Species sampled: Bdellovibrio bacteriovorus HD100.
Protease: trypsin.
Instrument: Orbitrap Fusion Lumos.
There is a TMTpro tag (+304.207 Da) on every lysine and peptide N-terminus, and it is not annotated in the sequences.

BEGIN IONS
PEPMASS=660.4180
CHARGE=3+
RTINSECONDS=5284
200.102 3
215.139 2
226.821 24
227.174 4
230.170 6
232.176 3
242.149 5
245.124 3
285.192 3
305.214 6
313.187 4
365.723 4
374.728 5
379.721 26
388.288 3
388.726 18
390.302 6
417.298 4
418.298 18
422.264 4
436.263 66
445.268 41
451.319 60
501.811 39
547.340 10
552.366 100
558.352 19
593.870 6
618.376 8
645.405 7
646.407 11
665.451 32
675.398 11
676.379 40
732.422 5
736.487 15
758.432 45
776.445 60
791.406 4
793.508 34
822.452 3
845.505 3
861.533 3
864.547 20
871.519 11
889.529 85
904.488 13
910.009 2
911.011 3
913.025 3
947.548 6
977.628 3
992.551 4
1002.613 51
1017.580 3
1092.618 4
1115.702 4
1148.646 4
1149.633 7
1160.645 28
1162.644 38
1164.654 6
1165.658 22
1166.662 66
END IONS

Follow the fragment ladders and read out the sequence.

The neutral mass calculated from the precursor m/z 660.4180 and charge 3+ is 1978.232 Da.

y ions read from the C-terminal end; the starting point is water plus a proton (19.018):
y1 451.319: +432.301 = K(+304.21)
y2 552.366: +101.047 = T
y3 665.451: +113.085 = L/I
y4 736.487: +71.036 = A
y5 793.508: +57.021 = G
y6 864.547: +71.039 = A
y7 977.628: +113.081 = L/I
The whole peptide (MH+) lies 1001.61 above the last y ion, matching an unresolved gap

b series read N-terminus first; origin at a proton (1.007):
b1 418.298: +417.291 = L/I with the terminal +304.21
b2 547.340: +129.042 = E
b3 618.376: +71.036 = A
b4 675.398: +57.022 = G
b5 776.445: +101.047 = T
b6 889.529: +113.084 = L/I
b7 1002.613: +113.084 = L/I
b8 1115.702: +113.089 = L/I

The matching peptide is IEAGTLLIAGAITK; 1978.232 Da is its calculated mass. The masses do not tell L from I, so that choice is not read from the ladders.

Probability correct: 99%
Annotation:
200.102  int(AGA)
215.139  int(TL)
227.174  int(LL)
242.149  int(IAG)
305.214  intact tag
313.187  int(IAGA)
390.302  a1
418.298  b1
451.319  y1
547.340  b2
552.366  y2
618.376  b3
665.451  y3
675.398  b4
736.487  y4
758.432  b5-H2O
776.445  b5
793.508  y5
861.533  a6
864.547  y6
871.519  b6-H2O
889.529  b6
977.628  y7
1002.613  b7
1115.702  b8
Likely also present: ILDIMGLSR/2 at m/z 661.39, with b3 646.407, y6 676.379, y7 791.406, y8 904.488, b6 947.548